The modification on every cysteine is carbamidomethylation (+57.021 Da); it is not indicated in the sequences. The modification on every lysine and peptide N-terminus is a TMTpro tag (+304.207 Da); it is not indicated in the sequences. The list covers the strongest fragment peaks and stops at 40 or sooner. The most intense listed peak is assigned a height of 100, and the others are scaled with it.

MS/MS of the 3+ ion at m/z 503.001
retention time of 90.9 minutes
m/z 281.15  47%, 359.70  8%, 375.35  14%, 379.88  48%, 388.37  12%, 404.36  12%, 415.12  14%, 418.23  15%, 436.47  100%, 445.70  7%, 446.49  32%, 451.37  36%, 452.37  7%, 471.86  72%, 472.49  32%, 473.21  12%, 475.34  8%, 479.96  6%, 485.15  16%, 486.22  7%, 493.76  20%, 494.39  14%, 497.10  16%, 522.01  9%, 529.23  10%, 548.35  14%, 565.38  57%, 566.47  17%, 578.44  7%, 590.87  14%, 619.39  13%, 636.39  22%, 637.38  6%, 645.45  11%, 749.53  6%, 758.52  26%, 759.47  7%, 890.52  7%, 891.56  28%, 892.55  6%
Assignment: VQLILANK
Certainty: 0.99
Mods: only the fixed ones
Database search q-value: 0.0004
Taxon: Rattus norvegicus
Residues the ladder does not order: Q2-L3
Fragment annotation:
m/z 281.15  47% = n/a, 359.70  8% = n/a, 375.35  14% = y4++, 379.88  48% = b4++, 388.37  12% = n/a, 404.36  12% = b1+, 415.12  14% = n/a, 418.23  15% = n/a, 436.47  100% = b5++, 445.70  7% = n/a, 446.49  32% = n/a, 451.37  36% = y1+, 452.37  7% = y1+ M+1, 471.86  72% = b6++, 472.49  32% = n/a, 473.21  12% = n/a, 475.34  8% = n/a, 479.96  6% = n/a, 485.15  16% = n/a, 486.22  7% = n/a, 493.76  20% = n/a, 494.39  14% = n/a, 497.10  16% = precursor-H2O+++, 522.01  9% = n/a, 529.23  10% = b7++, 548.35  14% = y2-NH3+, 565.38  57% = y2+, 566.47  17% = y2+ M+1, 578.44  7% = n/a, 590.87  14% = n/a, 619.39  13% = y3-NH3+, 636.39  22% = y3+, 637.38  6% = y3+ M+1, 645.45  11% = b3+, 749.53  6% = y4+, 758.52  26% = b4+, 759.47  7% = b4+ M+1, 890.52  7% = n/a, 891.56  28% = n/a, 892.55  6% = n/a

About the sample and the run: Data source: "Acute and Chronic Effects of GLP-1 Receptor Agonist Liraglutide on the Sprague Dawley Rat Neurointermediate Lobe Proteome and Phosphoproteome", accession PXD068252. The sample under study is from Rattus norvegicus. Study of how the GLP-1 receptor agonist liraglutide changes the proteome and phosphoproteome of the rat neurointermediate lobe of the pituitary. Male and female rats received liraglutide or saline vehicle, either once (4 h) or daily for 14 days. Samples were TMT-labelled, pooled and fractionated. Sample conditions: material: neurointermediate lobe of pituitary; strain: Sprague Dawley; fraction: 10. The digestion used trypsin. Instrument: Orbitrap Fusion Lumos (fragmentation by CID). MS2 resolution: low (0.5 m/z tolerance).